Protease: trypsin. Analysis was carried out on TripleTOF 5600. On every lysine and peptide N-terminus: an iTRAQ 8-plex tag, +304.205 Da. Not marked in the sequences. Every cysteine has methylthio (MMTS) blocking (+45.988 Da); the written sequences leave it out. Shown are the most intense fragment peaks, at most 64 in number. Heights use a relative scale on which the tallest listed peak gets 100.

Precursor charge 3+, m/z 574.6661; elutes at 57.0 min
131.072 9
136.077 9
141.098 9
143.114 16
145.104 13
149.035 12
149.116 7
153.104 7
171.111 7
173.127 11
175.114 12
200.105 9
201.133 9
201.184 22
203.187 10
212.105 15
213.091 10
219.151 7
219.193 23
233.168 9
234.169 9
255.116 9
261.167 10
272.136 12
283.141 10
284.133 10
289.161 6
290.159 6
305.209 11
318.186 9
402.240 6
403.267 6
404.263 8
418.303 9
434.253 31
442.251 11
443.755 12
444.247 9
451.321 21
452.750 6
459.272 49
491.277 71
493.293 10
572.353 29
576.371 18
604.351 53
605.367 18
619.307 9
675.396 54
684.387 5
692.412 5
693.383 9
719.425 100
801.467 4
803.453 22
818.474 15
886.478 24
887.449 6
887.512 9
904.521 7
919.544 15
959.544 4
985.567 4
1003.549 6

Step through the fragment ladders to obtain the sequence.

With m/z 574.6661 and charge 3+, the precursor has a neutral mass of 1720.976 Da.

For the y series, read from the C-terminus and start from water plus a proton (19.018):
y2 289.161: +270.143 = perhaps N + R (order unknown)
y3 402.240: +113.079 = L/I
y4 459.272: +57.032 = G
y5 572.353: +113.081 = L/I
y6 719.425: +147.072 = F
y7 818.474: +99.049 = V
Taking the last y ion from MH+ leaves 903.51 = an unread stretch

b series read N-terminus first; origin at a proton (1.007):
b1 434.253: +433.246 = E with the terminal +304.21
b2 491.277: +57.024 = G
b3 604.351: +113.074 = L/I
b4 675.396: +71.045 = A
b5 803.453: +128.057 = Q

From b 803.453, y 818.474 and the neutral mass: 101.06 = T

What the steps support is EGLAQTVFLGL<gap 270.143>; they leave the rest open. L stands for leucine or isoleucine, which have the same mass.

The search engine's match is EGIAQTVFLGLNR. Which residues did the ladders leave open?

NR accounts for the 270.143 gap (calc. 270.144).
Whole peptide: calculated 1720.978 Da, measured 1720.976.

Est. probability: 99%
Annotation:
| m/z | ion |
|---|---|
| 171.111 | int GI |
| 272.136 | y2-NH3 |
| 289.161 | y2 |
| 305.209 | whole tag |
| 402.240 | y3 |
| 434.253 | b1 |
| 459.272 | y4 |
| 491.277 | b2 |
| 572.353 | y5 |
| 576.371 | a3 |
| 604.351 | b3 |
| 675.396 | b4 |
| 719.425 | y6 |
| 801.467 | y7-NH3 |
| 803.453 | b5 |
| 818.474 | y7 |
| 886.478 | b6-H2O |
| 904.521 | b6 |
| 919.544 | y8 |
| 985.567 | b7-H2O |